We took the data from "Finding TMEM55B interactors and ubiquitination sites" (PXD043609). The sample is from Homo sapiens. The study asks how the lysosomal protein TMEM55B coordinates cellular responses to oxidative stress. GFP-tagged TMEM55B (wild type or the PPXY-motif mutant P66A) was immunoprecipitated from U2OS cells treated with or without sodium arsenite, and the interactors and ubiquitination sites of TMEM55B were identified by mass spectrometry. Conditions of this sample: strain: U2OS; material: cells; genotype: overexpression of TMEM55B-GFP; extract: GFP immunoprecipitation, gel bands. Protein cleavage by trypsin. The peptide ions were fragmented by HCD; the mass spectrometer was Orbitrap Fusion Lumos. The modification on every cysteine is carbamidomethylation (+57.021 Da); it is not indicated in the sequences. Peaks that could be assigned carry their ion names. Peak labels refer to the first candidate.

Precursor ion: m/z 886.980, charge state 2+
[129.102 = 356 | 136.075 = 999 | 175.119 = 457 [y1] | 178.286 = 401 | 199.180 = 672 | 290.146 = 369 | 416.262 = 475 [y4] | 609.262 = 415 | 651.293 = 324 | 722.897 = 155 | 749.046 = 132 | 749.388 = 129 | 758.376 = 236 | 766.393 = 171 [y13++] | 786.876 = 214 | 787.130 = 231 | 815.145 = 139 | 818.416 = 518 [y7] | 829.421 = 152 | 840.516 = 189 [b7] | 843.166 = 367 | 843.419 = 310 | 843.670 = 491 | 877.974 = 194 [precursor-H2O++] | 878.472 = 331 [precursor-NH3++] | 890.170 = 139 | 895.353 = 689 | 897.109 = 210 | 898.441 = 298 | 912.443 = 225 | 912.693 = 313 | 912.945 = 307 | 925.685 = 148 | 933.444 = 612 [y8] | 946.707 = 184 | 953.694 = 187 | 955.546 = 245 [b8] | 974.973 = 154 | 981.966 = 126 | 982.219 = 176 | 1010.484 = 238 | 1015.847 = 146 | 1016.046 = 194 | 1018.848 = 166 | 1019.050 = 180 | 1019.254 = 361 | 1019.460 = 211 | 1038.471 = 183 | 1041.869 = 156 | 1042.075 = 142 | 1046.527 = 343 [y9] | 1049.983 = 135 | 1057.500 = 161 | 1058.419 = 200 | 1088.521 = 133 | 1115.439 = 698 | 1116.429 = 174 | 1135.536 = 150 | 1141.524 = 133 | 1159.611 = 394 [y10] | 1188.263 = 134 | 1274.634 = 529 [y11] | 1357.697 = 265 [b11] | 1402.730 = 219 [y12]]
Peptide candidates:
1. KLEKDLIDWTDGIAR	99%
Matched intensity: 27%; Bond coverage: 9 of 14; From protein: Rab5 GDP/GTP exchange factor (RABGEF1, Q9UJ41); Protein positions: 433-447; Precursor neutral mass: 1771.945 Da